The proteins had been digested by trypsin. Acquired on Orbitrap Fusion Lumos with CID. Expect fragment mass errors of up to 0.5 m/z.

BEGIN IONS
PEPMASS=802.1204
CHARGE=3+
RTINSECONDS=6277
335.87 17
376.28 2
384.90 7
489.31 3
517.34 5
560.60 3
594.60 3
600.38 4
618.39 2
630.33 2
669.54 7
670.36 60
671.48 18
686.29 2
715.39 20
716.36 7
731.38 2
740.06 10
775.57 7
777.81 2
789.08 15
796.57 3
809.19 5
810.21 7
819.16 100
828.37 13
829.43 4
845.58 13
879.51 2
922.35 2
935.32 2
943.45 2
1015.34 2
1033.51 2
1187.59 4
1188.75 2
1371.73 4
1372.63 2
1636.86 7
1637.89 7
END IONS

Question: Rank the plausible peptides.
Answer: [TMT6plex]-K[TMT6plex]T[Phospho]PPAPSPFDLPELK[TMT6plex]
Conf.: firm, 99%

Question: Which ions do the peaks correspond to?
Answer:
- y(13)++, 819.16
- b(2)-H3PO4, 670.36
- y(4), 715.39
- b(2)-H3PO4 iso1, 671.48
- b(2)-H3PO4++, 335.87
- b(10)++, 789.08
- y(5), 828.37
- b(11)++, 845.58
- b(10)-H3PO4++, 740.06
- y(13), 1636.86
- y(4) iso1, 716.36
- y(13) iso1, 1637.89
- y(5) iso1, 829.43
- y(8), 1187.59
- y(10), 1371.73
- y(2), 489.31
- y(8)++, 594.60
- b(11)-H3PO4++, 796.57
- b(7)-H3PO4++, 560.60
- y(8) iso1, 1188.75
- y(10) iso1, 1372.63
- y(10)++, 686.29
- y(6), 943.45
- y(1), 376.28
- b(9)++, 731.38
- b(5), 1033.51
- y(3), 618.39

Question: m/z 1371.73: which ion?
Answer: m/z 1371.73 is identified as y(10), representing the last 10 residues (PSPFDLPELK), charge 1+.